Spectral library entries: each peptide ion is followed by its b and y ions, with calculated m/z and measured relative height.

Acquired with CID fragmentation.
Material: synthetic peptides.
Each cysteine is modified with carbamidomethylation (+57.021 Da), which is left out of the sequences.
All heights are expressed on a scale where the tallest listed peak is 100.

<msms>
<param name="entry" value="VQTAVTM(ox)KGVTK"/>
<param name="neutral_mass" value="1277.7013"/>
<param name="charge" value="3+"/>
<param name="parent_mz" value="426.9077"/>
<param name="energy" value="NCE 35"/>
<mz_array>147.113 174.118 228.134 248.160 266.676 329.182 340.194 347.229 390.718 404.250 438.236 440.252 475.771 499.287 516.281 526.294 532.345 566.805 590.324 600.335 679.381 747.371 780.428 879.497 932.487 950.534 1031.555</mz_array>
<intensity_array>1 1 10 1 1 1 1 1 2 1 1 2 6 1 1 100 1 1 9 1 1 1 1 1 1 1 1</intensity_array>
<ion>"y(1)" "y(3)++" "b(2)" "y(2)" "y(5)++" "b(3)" "y(6)++" "y(3)" "y(7)++" "y(4)" "b(8)++" "y(8)++" "y(9)++" "b(5)" "b(10)++" "y(10)++" "y(5)" "b(11)++" "y(11)++" "b(6)" "y(6)" "b(7)" "y(7)" "y(8)" "b(9)" "y(9)" "b(10)"</ion>
</msms>

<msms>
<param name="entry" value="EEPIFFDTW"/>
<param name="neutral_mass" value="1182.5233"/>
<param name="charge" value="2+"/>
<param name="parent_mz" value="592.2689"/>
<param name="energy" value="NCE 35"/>
<mz_array>205.097 259.092 306.145 356.145 421.172 469.229 568.240 616.298 715.309 763.366 828.393 878.393 925.445 979.441 1054.488</mz_array>
<intensity_array>23 2 3 2 62 9 11 8 7 100 1 2 1 19 7</intensity_array>
<ion>"y(1)" "b(2)" "y(2)" "b(3)" "y(3)" "b(4)" "y(4)" "b(5)" "y(5)" "b(6)" "y(6)" "b(7)" "y(7)" "b(8)" "y(8)"</ion>
</msms>

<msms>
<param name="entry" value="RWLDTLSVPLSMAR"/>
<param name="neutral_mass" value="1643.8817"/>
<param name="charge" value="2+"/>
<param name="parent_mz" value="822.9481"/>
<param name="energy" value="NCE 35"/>
<mz_array>246.156 343.188 377.197 387.221 456.272 464.229 486.269 487.279 534.795 571.299 577.313 591.338 595.316 651.858 672.346 674.365 700.374 735.892 744.898 773.434 785.430 860.466 872.462 971.531 973.550 1068.584 1074.598 1181.668 1189.625 1268.700 1302.709 1399.740 1470.777 1488.788</mz_array>
<intensity_array>1 2 1 1 5 1 1 1 1 69 1 1 1 1 2 11 2 1 3 5 3 6 5 20 6 1 100 3 7 2 4 2 6 12</intensity_array>
<ion>"y(2)" "b(2)" "y(3)" "y(7)++" "b(3)" "y(4)" "b(8)++" "y(9)++" "b(9)++" "b(4)" "y(5)" "b(10)++" "y(11)++" "y(12)++" "b(5)" "y(6)" "b(12)++" "b(13)++" "y(13)++" "y(7)" "b(6)" "y(8)" "b(7)" "b(8)" "y(9)" "b(9)" "y(10)" "b(10)" "y(11)" "b(11)" "y(12)" "b(12)" "b(13)" "y(13)"</ion>
</msms>

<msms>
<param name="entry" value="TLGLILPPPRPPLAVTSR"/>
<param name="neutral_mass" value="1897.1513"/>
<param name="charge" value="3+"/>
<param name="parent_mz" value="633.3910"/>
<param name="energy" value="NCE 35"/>
<mz_array>215.139 262.151 272.160 363.199 372.224 385.245 420.751 462.267 498.329 529.840 533.304 547.327 578.366 595.854 611.413 626.892 644.380 683.434 700.922 708.465 718.953 743.441 757.464 805.518 814.006 840.494 842.517 862.527 899.059 902.571 1058.672 1093.648</mz_array>
<intensity_array>1 1 2 1 1 3 1 1 8 1 1 1 1 2 18 1 100 1 41 1 1 1 28 1 2 1 23 1 1 1 1 1</intensity_array>
<ion>"b(2)" "y(2)" "b(3)" "y(3)" "y(7)++" "b(4)" "y(8)++" "y(4)" "b(5)" "b(10)++" "y(5)" "y(10)++" "b(11)++" "y(11)++" "b(6)" "b(12)++" "y(12)++" "b(13)++" "y(13)++" "b(7)" "b(14)++" "y(7)" "y(14)++" "b(8)" "y(15)++" "y(8)" "y(16)++" "b(17)++" "y(17)++" "b(9)" "b(10)" "y(10)"</ion>
</msms>

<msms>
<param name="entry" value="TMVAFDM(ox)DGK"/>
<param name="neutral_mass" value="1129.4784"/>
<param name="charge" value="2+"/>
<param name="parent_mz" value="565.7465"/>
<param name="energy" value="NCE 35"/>
<mz_array>204.134 233.095 291.115 319.161 332.164 400.168 403.201 449.702 466.197 515.223 550.269 581.224 665.296 728.292 799.329 812.332 898.398 927.359 984.380 1029.438</mz_array>
<intensity_array>2 58 1 3 29 1 16 24 6 4 11 20 4 41 83 2 100 5 4 1</intensity_array>
<ion>"y(2)" "b(2)" "y(5)++" "y(3)" "b(3)" "y(7)++" "b(4)" "y(8)++" "y(4)" "y(9)++" "b(5)" "y(5)" "b(6)" "y(6)" "y(7)" "b(7)" "y(8)" "b(8)" "b(9)" "y(9)"</ion>
</msms>

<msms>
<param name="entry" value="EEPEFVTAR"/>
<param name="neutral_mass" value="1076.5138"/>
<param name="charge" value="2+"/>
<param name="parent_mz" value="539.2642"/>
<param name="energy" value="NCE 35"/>
<mz_array>175.119 223.640 246.156 259.092 297.174 347.204 356.145 410.222 446.272 474.743 485.188 593.341 632.256 722.383 731.325 819.436 832.372 903.409 948.479</mz_array>
<intensity_array>1 1 5 7 1 51 1 100 21 1 1 9 1 2 1 26 1 1 1</intensity_array>
<ion>"y(1)" "y(4)++" "y(2)" "b(2)" "y(5)++" "y(3)" "b(3)" "y(7)++" "y(4)" "y(8)++" "b(4)" "y(5)" "b(5)" "y(6)" "b(6)" "y(7)" "b(7)" "b(8)" "y(8)"</ion>
</msms>